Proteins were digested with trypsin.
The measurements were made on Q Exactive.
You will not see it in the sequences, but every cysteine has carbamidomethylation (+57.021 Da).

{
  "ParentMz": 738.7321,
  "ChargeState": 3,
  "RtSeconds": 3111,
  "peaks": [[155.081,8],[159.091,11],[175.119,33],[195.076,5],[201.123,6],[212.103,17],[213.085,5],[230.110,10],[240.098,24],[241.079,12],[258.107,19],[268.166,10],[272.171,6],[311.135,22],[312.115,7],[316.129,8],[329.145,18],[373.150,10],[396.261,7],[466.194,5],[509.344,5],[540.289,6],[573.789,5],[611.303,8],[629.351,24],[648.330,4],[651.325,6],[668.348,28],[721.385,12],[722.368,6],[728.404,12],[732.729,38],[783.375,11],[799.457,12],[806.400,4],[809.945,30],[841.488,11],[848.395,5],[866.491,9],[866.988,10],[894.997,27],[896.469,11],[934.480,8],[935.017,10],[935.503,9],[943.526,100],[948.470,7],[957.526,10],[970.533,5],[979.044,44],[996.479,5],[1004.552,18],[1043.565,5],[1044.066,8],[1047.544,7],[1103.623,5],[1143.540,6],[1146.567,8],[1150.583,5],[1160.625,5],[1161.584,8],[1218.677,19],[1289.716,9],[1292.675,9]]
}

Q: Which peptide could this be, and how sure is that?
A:
#1 QEAPGLGLRPWLLDQHLDR: very high, 99%

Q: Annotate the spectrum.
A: 175.119 = y1, 540.289 = y4, 668.348 = y5, 783.375 = y6, 1292.675 = y10, 809.945 = y13^2, 866.491 = y14^2, 894.997 = y15^2, 943.526 = y16^2, 629.351 = y16^3, 979.044 = y17^2, 1043.565 = y18^2, 258.107 = b2, 329.145 = b3, 651.325 = y5-17, 935.017 = y16-17^2, 970.533 = y17-17^2, 240.098 = b2-18, 241.079 = b2-17, 311.135 = b3-18, 466.194 = b5-17, 732.729 = precursor-18^3, 155.081 = PG internal, 268.166 = PGL internal, 159.091 = immonium W, 866.988 = y14^2 iso1, 1044.066 = y18^2 iso1